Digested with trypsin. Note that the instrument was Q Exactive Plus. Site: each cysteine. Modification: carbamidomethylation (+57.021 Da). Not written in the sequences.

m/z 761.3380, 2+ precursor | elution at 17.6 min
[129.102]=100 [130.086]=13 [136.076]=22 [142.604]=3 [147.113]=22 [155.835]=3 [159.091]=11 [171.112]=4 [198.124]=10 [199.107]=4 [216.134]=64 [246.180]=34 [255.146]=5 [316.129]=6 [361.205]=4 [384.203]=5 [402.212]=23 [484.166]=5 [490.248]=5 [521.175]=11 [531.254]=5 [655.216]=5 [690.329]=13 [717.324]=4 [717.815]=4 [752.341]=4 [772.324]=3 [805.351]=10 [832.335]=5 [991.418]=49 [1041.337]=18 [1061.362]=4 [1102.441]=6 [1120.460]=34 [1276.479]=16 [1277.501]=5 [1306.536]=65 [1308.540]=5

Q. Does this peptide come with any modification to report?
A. No modifications to list.

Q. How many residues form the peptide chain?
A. Number of residues: 13.

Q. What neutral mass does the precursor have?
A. Applying (m/z − 1.00728) × 2 yields 1520.661 Da.

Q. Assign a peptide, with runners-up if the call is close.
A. SKWEGEDAEEDVK (0.99)

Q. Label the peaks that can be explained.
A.
129.102,y1-H2O
130.086,y1-NH3
147.113,y1
159.091,imm(W)
198.124,b2-H2O
199.107,b2-NH3
216.134,b2
246.180,y2
316.129,WE internal
361.205,y3
384.203,b3-H2O
402.212,b3
490.248,y4
531.254,b4
690.329,y6
717.324,b6
717.815,y12++
752.341,parent-H2O++
805.351,y7
832.335,b7
991.418,y9
1102.441,y10-H2O
1120.460,y10
1276.479,b11
1306.536,y11